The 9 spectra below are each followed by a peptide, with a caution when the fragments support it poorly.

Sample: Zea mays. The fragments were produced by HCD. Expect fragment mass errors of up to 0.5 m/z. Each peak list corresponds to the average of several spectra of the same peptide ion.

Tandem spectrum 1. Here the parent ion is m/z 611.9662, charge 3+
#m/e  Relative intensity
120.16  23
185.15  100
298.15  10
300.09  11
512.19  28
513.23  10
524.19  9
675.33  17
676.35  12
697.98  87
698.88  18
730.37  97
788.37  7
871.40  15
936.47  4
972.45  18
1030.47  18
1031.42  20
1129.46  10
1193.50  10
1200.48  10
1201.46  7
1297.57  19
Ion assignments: 512.19 y4, 1193.50 y9, 185.15 a2, 524.19 y8-17^2 or y8-18^2, 513.23 y4 iso1
Rank 1: VIYPPAEEYM[+15.9949]IHAER
Match probability: 60%
Next best: something else (confidence 40%)

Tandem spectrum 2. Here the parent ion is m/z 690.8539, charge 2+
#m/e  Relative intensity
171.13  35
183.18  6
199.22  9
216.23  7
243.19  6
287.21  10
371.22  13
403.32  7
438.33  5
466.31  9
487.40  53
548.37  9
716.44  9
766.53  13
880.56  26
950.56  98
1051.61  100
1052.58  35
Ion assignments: 487.40 y5, 950.56 y9, 1051.61 y10, 371.22 y4-17, 199.22 b2-18, 403.32 a4, 1052.58 y10 iso1
Rank 1: TDLTANYDVGLAK
Match probability: 90%
Next best: none close

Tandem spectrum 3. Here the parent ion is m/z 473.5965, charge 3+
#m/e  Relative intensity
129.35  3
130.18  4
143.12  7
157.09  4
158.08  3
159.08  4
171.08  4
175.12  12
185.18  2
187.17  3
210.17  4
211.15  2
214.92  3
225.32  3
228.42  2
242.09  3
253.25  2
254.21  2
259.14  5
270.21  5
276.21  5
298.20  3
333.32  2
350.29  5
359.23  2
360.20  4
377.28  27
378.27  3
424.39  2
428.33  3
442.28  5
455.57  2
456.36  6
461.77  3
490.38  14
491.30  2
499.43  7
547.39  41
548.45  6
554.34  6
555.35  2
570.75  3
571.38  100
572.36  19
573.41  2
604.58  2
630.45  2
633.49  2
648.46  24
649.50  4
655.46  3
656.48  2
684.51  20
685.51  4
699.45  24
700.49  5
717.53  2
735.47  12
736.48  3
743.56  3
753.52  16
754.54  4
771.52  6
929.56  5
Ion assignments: 175.12 y1, 276.21 y2, 377.28 y3, 490.38 y4, 547.39 y5, 648.46 y6, 735.47 y7, 270.21 b2, 456.36 b3, 571.38 b4, 684.51 b5, 771.52 b6, 929.56 b8, 253.25 b2-17, 554.34 b4-17, 753.52 b6-18, 159.08 immonium W, 378.27 y3 iso1, 491.30 y4 iso1, 548.45 y5 iso1, 555.35 b4-17 iso1, 649.50 y6 iso1, 685.51 b5 iso1, 736.48 y7 iso1, 754.54 b6-18 iso1
Rank 1: RLWDLSTGLTTR
Match probability: 99%
Next best: none close

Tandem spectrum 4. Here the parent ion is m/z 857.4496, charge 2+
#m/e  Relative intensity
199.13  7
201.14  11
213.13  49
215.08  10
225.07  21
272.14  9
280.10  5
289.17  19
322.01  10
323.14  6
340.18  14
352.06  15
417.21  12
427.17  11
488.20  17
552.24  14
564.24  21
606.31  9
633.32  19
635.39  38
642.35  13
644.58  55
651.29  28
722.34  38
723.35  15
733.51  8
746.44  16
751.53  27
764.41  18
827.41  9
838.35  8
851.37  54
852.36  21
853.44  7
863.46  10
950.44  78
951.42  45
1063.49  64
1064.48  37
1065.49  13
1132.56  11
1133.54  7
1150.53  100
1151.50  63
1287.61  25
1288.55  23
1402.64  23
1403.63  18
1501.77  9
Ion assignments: 289.17 y3, 417.21 y4, 488.20 y5, 635.39 y6, 722.34 y7, 851.37 y8, 950.44 y9, 1063.49 y10, 1150.53 y11, 1287.61 y12, 644.58 y12^2, 1402.64 y13, 1501.77 y14, 751.53 y14^2, 213.13 b2, 427.17 b4, 564.24 b5, 651.29 b6, 764.41 b7, 863.46 b8, 215.08 y2-17, 272.14 y3-17, 1132.56 y11-18, 633.32 b6-18, 746.44 b7-18, 723.35 y7 iso1, 852.36 y8 iso1, 951.42 y9 iso1, 1064.48 y10 iso1, 1151.50 y11 iso1, 1288.55 y12 iso1, 1403.63 y13 iso1
Rank 1: VLVDHSIVESFAQGGR
Match probability: 99%
Next best: none close

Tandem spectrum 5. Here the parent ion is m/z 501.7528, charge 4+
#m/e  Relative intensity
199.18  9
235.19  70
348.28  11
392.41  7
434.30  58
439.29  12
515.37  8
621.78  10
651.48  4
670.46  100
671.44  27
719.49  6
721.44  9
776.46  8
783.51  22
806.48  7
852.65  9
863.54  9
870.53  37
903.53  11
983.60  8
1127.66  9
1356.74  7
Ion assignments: 434.30 y4, 670.46 y6, 783.51 y7, 392.41 y7^2, 870.53 y8, 983.60 y9, 1127.66 y11, 621.78 y12^2, 1356.74 y13, 852.65 y16^2, 439.29 b9^2, 515.37 y5-18, 671.44 y6 iso1
Rank 1: SAAAPHLNDGSLSIHVSDGR
Match probability: 90%
Next best: none close

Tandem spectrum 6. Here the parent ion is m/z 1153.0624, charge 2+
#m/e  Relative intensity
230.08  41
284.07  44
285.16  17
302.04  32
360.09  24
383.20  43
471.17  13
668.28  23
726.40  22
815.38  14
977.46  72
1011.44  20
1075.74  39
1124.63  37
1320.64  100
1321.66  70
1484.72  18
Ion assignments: 977.46 y8, 1124.63 y9, 1320.64 y11, 1321.66 y11 iso1
Rank 1: SYNDITQYPVFPWVVADYK
Match probability: 60%
Next best: something else (confidence 40%)

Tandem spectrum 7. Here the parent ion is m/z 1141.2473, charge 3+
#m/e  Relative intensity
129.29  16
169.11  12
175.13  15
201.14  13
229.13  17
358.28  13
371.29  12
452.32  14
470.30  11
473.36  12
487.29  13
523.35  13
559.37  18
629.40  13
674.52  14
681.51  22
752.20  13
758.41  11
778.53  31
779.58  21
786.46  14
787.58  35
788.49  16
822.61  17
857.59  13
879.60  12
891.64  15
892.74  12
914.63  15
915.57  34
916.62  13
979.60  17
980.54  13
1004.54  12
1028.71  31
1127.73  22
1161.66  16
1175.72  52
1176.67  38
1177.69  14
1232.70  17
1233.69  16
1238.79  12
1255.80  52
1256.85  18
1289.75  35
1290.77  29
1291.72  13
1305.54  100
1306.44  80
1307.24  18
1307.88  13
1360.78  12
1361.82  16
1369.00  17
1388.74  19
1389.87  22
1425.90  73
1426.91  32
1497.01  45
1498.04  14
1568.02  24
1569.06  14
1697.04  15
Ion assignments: 452.32 y4, 523.35 y5, 681.51 y7, 979.60 y10, 1175.72 y12, 1290.77 y13, 1361.82 y14, 229.13 b2, 470.30 b4, 1161.66 b9, 1232.70 b10, 1289.75 b11, 1388.74 b12, 752.20 b13^2, 787.58 b14^2, 201.14 a2, 1360.78 a12, 1176.67 y12 iso1, 1291.72 y13 iso1
Rank 1: VELQYLHDYAGVNASVSLTAN[+0.9840]PVANLSAAFGTK
Match probability: 60%
Next best: VELQYLHDYAGVNASVSLTANPVAN[+0.9840]LSAAFGTK (confidence 35%)
The peaks do not settle the modification site.

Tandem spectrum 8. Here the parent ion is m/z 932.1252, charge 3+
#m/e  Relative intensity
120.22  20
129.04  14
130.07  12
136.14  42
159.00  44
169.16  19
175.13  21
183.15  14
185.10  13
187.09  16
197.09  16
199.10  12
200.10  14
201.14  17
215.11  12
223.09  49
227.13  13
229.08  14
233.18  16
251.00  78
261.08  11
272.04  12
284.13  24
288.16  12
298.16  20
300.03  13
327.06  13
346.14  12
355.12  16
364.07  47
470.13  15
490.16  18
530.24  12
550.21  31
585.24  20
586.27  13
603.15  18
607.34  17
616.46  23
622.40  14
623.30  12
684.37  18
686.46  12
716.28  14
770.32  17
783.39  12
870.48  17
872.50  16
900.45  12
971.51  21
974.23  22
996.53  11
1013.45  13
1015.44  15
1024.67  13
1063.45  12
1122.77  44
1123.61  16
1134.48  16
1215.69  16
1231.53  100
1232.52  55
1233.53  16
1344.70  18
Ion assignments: 284.13 y2, 355.12 y3, 470.13 y4, 585.24 y5, 684.37 y6, 783.39 y7, 870.48 y8, 971.51 y9, 1134.48 y10, 1231.53 y11, 616.46 y11^2, 1344.70 y12, 1122.77 y20^2, 251.00 b2, 364.07 b3, 550.21 b4, 129.04 y1-18, 346.14 b3-18, 223.09 a2, 136.14 immonium Y, 159.00 immonium W, 1232.52 y11 iso1
Rank 1: SYIWPVTPDN[+0.9840]YLLPYTSVVDDAHK
Match probability: 99%
Next best: none close

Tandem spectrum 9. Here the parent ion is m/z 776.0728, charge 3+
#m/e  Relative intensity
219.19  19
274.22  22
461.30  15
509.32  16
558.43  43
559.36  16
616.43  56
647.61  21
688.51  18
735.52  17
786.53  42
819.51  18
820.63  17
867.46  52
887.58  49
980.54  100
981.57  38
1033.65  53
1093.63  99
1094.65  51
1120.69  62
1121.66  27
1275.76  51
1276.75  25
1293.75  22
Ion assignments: 274.22 y2, 558.43 y5, 1033.65 y10, 1120.69 y11, 867.46 b7, 980.54 b8, 1093.63 b9, 1293.75 b11, 647.61 b11^2, 1275.76 b11-18, 559.36 y5 iso1, 981.57 b8 iso1, 1094.65 b9 iso1, 1121.66 y11 iso1, 1276.75 b11-18 iso1
Rank 1: TQEEIHELLLSFAEAGANVVR
Match probability: 90%
Next best: none close